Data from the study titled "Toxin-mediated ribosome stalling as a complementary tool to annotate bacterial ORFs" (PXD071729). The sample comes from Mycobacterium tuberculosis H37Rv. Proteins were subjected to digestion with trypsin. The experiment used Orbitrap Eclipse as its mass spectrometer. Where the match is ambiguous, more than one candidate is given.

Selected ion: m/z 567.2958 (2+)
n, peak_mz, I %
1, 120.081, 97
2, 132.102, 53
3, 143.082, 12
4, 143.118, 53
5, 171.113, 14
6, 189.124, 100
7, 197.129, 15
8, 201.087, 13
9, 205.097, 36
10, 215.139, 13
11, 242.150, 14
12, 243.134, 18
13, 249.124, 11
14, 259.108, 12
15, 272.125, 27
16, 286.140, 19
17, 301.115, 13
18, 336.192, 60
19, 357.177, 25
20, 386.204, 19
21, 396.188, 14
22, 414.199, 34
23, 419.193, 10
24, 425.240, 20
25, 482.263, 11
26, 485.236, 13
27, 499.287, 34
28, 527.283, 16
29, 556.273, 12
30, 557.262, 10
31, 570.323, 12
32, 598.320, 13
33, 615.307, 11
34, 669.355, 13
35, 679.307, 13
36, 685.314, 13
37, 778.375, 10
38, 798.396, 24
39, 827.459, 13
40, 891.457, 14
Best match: AGIDGIAAEFGL (confident, 99%)
Modified residues: none
Formula: C51H80N12O17
Cleavages seen: 9 of 11
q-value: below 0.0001
Protein: Probable enoyl-CoA hydratase EchA3 (Enoyl hydrase) (Unsaturated acyl-CoA hydratase) (Crotonase) (echA3, I6Y8B5)
Taxon: Mycobacterium tuberculosis
Precursor neutral mass: 1132.577 Da
Matched peaks: y(1) (132.102) | y(2) (189.124) | y(3) (336.192) | b(3) (242.150) | b(4) (357.177) | b(5) (414.199) | b(6) (527.283) | b(7) (598.320) | b(8) (669.355) | b(9) (798.396) | y(2)-H2O (171.113) | b(5)-H2O (396.188) | a(5) (386.204) | a(6) (499.287) | a(7) (570.323) | int. AA (143.082) | int. AE (201.087) | int. FG (205.097) | int. AAE (272.125) | int. GID (286.140) | int. AAEF (419.193) | Imm-F (120.081)